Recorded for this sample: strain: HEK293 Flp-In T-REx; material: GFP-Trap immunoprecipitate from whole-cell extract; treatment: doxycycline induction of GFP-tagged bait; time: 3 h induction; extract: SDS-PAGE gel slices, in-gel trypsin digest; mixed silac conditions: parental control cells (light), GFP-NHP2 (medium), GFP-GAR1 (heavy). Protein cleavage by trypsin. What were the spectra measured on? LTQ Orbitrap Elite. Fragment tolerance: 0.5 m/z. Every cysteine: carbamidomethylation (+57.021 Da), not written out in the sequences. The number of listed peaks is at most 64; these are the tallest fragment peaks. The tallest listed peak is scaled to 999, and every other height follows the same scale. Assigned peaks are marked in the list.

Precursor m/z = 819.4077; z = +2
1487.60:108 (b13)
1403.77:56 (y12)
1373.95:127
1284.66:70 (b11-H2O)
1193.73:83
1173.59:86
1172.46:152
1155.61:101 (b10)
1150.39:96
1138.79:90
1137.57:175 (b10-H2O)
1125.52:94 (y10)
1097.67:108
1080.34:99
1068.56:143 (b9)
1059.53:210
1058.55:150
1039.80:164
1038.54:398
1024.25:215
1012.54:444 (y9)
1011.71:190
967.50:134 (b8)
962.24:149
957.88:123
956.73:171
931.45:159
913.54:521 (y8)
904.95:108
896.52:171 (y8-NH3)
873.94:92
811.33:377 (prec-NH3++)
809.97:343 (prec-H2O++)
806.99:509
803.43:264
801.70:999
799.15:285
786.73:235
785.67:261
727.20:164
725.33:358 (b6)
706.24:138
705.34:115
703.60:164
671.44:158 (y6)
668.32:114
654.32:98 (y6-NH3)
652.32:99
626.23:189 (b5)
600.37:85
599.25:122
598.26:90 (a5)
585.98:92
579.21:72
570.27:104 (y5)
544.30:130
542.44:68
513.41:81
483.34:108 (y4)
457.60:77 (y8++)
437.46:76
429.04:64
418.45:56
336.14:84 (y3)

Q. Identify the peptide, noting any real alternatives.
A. AYDYLVQNTSFANK[Label:2H(4)]
Conf.: high